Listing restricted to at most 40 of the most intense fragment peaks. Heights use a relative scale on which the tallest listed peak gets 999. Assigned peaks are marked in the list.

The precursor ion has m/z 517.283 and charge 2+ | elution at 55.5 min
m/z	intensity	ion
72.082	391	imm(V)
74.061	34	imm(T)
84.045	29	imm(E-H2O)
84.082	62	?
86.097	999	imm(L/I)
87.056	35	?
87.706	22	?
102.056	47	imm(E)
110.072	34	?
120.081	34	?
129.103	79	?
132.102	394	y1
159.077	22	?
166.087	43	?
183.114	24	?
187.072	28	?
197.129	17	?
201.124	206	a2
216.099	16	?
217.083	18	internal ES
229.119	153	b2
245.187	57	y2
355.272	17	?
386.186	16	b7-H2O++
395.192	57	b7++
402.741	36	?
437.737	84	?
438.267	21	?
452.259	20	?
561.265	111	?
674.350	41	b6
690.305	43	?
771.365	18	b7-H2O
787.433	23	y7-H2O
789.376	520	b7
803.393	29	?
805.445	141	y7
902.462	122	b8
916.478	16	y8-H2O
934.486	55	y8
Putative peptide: VESRTTDLL
How sure: 99%
Modified residues: none
Explained intensity: 81%
Bonds covered: 5 of 8
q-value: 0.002
Protein: Cytoplasmic dynein 1 heavy chain 1 (DYNC1H1, Q14204)
Species: Homo sapiens
Residues the ladder does not order: S3-T6

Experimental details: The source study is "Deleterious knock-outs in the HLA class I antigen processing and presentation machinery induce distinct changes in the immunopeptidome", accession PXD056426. Source organism: Homo sapiens. Experimental condition: strain: HAP1; material: cultured cells; extract: HLA class I immunopeptides (W6/32 immunoprecipitation). Undigested sample; no protease applied. Measured on Q Exactive HF (HCD).